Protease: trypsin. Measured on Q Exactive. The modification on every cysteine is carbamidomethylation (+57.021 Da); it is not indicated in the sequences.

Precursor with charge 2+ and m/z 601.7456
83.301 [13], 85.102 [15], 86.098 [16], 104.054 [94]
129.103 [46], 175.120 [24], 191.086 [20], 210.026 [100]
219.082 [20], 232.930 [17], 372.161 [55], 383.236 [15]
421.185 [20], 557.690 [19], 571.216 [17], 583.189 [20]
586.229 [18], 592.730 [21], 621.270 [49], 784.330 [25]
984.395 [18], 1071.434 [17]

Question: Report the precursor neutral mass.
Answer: Neutral mass = 2 × (m/z − 1.00728) = 1201.477 Da.

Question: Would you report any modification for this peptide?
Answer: Nope.

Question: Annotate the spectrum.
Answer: 104.054 [Imm-M], 621.270 [y5], 129.103 [y1-H2O], 784.330 [y6], 592.730 [parent-H2O²⁺], 219.082 [b2], 421.185 [y3], 191.086 [a2], 984.395 [y8], 1071.434 [y9]

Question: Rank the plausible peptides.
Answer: {"MSAEYAENCK": "high, 99%"}

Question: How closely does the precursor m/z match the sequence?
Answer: The mass error is +1.9 ppm, as the calculated m/z is 601.7445.

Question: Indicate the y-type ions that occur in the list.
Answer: y3, y5, y6, y8 and y9.